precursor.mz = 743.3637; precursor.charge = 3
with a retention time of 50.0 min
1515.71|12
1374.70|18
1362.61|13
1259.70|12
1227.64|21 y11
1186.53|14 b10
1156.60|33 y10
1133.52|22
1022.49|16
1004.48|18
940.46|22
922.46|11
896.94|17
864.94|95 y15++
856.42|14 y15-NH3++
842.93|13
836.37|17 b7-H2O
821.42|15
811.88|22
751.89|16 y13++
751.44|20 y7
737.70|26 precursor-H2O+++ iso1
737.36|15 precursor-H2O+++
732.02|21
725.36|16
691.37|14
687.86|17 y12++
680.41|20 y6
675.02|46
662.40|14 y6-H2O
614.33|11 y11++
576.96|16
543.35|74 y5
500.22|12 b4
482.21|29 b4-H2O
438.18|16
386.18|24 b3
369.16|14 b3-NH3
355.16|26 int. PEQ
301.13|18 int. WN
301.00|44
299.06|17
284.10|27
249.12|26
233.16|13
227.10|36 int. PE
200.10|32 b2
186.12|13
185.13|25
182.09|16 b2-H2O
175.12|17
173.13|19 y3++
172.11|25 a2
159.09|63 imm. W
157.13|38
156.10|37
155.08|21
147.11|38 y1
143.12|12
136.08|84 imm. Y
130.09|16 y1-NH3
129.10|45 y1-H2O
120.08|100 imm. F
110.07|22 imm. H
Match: QAWNPEQFANQYAHPTVVK
Reliability: fairly high
Also possible: none close
Formula: C102H146N28O29 | Precursor error: -5.3 ppm | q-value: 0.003 | Protein: Basic juvenile hormone-suppressible protein 2-like (LOC113216224, A0A9C6U9M6) | Specificity: one end was not made by the enzyme | Order not fixed by the main ion series: Q1-A2, P5-E6, Q11-Y12, P15-T16

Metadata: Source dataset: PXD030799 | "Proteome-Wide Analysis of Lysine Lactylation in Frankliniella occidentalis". The sample material stems from Frankliniella sp. BIOUG14947-G11. The protease used was trypsin. Spectra from Q Exactive HF, fragmentation method HCD.